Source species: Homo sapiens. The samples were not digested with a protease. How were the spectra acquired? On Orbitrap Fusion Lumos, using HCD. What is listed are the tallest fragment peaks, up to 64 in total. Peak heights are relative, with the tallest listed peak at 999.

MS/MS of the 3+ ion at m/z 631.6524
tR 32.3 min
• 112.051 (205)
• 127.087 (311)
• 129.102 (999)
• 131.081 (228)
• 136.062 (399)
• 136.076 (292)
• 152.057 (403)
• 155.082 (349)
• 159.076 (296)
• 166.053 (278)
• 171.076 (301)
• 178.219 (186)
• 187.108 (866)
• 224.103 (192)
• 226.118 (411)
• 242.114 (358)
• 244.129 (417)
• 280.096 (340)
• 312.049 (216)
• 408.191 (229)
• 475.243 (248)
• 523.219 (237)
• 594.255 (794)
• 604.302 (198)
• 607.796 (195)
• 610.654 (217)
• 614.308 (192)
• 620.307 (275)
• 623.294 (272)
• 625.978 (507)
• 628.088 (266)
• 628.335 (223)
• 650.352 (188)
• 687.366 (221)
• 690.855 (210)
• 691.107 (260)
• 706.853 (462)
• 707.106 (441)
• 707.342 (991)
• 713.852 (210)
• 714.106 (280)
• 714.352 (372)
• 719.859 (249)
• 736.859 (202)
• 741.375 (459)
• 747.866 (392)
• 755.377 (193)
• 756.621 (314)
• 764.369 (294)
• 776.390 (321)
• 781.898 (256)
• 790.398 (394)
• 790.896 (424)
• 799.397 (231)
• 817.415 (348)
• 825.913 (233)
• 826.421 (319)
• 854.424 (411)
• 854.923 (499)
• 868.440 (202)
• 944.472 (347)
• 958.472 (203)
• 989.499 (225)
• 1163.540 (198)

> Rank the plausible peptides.
#1 GTTADKIAADNKLADKNM(ox) (prob. 0.99)

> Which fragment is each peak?
y1 166.053
y2 280.096
y3 408.191
y4 523.219
y5 594.255
y6 707.342
y8^2+ 475.243
y14^2+ 781.898
y15^2+ 817.415
b2 159.076
b7 687.366
b10 944.472
b13^2+ 650.352
b3-H2O 242.114
b8-NH3 741.375
a2 131.081
prec-NH3^3+ 625.978

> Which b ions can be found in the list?
b2, b7, b10 and b13.

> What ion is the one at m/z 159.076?
It is b2 at m/z 159.076: the first 2 residues (GT), charge 1+.

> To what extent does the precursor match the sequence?
The calculated m/z comes out at 631.6509, for an error of +2.3 ppm.